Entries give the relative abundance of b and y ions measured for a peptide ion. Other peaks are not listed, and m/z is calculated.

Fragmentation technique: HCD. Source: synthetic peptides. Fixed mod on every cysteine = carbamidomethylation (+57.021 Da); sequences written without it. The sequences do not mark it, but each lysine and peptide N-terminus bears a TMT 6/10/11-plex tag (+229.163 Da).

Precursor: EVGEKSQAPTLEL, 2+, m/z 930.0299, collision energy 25
359.213 90 b1
374.229 20 y3
458.281 70 b2
515.303 20 b3
544.821 20 b6(2+)
572.329 280 y5
608.851 140 b7(2+)
643.366 70 y6
644.369 529 b8(2+)
692.895 50 b9(2+)
743.419 290 b10(2+)
750.927 10 y12(2+)
771.425 10 y7
799.961 579 b11(2+)
864.483 999 b12(2+)
1001.603 30 b5
1088.635 20 b6
1215.715 30 y9
1216.694 50 b7
1287.731 130 b8
1401.779 20 y11

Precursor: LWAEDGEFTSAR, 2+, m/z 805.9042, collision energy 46
175.119 929 y1
246.156 180 y2
333.188 150 y3
343.254 999 b1
434.236 100 y4
529.334 420 b2
581.304 270 y5
600.371 290 b3
710.347 20 y6
729.413 170 b4
767.368 599 y7
844.440 280 b5
882.395 80 y8
901.462 210 b6
1011.438 30 y9
1030.504 170 b7
1082.475 60 y10
1177.573 10 b8
1268.554 30 y11

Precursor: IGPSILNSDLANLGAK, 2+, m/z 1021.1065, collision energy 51
343.254 999 b1
376.276 460 y1
400.276 629 b2
447.313 210 y2
497.328 100 b3
504.334 370 y3
584.361 849 b4
617.418 180 y4
697.445 519 b5
731.461 100 y5
802.498 70 y6
810.529 200 b6
924.572 120 b7
1126.631 230 b9

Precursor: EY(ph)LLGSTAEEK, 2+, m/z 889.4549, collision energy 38
359.213 919 b1
376.276 999 y1
505.318 669 y2
602.242 719 b2
634.361 380 y3
705.398 360 y4
715.327 769 b3
806.446 290 y5
828.411 609 b4
885.432 270 b5
893.478 260 y6
950.499 739 y7
972.464 70 b6
1063.583 340 y8
1144.549 30 b8
1176.667 140 y9
1273.591 130 b9
1402.634 120 b10
1419.697 80 y10